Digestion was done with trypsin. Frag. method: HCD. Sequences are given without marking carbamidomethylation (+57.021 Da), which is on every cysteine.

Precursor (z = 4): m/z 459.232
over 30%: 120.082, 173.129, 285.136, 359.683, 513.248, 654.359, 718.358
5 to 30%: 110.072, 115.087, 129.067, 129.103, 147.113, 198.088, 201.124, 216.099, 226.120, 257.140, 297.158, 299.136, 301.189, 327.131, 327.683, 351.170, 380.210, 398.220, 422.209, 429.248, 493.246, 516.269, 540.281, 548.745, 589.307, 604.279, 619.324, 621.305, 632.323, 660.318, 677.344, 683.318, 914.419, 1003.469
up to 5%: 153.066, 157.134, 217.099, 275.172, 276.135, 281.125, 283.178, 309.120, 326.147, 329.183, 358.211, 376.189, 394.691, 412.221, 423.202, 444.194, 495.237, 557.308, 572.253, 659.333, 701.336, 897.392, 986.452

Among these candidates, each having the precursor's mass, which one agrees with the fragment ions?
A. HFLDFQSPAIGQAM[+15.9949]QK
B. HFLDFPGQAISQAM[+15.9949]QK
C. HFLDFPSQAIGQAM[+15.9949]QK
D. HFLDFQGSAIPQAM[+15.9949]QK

Candidate D, HFLDFQGSAIPQAM[+15.9949]QK. How many b and y ions does each candidate match? 10 for A, 9 for B, 9 for C and 14 for D.

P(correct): 99%
Labelled peaks: b4 513.248; F immonium 120.082; y6 718.358; y6++ 359.683; y6-CH4SO 654.359; b2 285.136; GSA-H2O internal 198.088; y4 493.246; b5 660.318; b3-H2O 380.210; a2 257.140; H immonium 110.072; y4-CH4SO 429.248; GSA internal 216.099; b3 398.220; PQ internal 226.120; y5 621.305; y6-NH3++ 351.170; a5 632.323; y5-NH3 604.279; y6-CH4SO++ 327.683; y3 422.209; y1-H2O 129.103; b9 1003.469; b8-H2O 914.419; PQA internal 297.158; y1 147.113; b6++ 394.691; PQAM[+15.9949] internal 444.194; y2 275.172; b4-H2O 495.237; FLD internal 376.189; b7++ 423.202; y6-NH3 701.336; PQAM[+15.9949]Q internal 572.253; y3-CH4SO 358.211; y5-CH4SO 557.308; GSAI internal 329.183; FQ internal 276.135